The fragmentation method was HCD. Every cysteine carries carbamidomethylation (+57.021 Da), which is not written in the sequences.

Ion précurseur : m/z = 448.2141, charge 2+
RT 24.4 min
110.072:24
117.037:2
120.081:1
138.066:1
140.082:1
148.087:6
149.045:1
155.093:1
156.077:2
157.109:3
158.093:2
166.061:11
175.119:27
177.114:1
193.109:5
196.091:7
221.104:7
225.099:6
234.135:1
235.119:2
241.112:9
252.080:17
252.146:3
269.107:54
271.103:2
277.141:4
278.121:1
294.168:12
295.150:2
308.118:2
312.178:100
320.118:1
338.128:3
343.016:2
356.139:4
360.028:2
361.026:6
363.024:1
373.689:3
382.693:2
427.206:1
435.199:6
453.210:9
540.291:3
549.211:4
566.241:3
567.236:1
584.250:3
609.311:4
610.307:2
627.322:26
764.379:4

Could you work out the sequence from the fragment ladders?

Precursor: m/z 448.2141; charge: 2+; neutral mass: 894.414 Da.

y series, read from the C-terminus, beginning at water plus a proton (19.018):
y1 175.119: +156.101 = R
y2 312.178: +137.059 = H
y3 427.206: +115.028 = D
y4 540.291: +113.085 = L/I
y5 627.322: +87.031 = S
y6 764.379: +137.057 = H
MH+ - last y ion: 131.04 = M

b fragments, read from the N-terminus, starting with one proton (1.007):
b2 269.107: +268.100 = maybe H + M; order not shown
b3 356.139: +87.032 = S
b5 584.250: +228.111 = maybe D + L/I, or E + V, or M + P; order not shown
The last b ion falls 293.16 short of MH+ minus water, which corresponds to maybe H + R; order not shown

The spectrum is assigned to MHSLDHR, calculated mass 894.413 Da. The steps do not tell L from I, so the letters chosen there are not shown by the ladders.

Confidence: 0.99
Interpreted peaks: 312.178 y2+ | 269.107 b2+ | 175.119 y1+ | 627.322 y5+ | 110.072 imm H | 294.168 y2-H2O+ | 241.112 a2+ | 453.210 int(HSLD) | 225.099 int(HS) | 609.311 y5-H2O+ | 356.139 b3+ | 764.379 y6+ | 566.241 b5-H2O+ | 540.291 y4+ | 373.689 y6-H2O++ | 338.128 b3-H2O+ | 584.250 b5+ | 157.109 y1-H2O+ | 158.093 y1-NH3+ | 382.693 y6++ | 295.150 y2-NH3+ | 427.206 y3+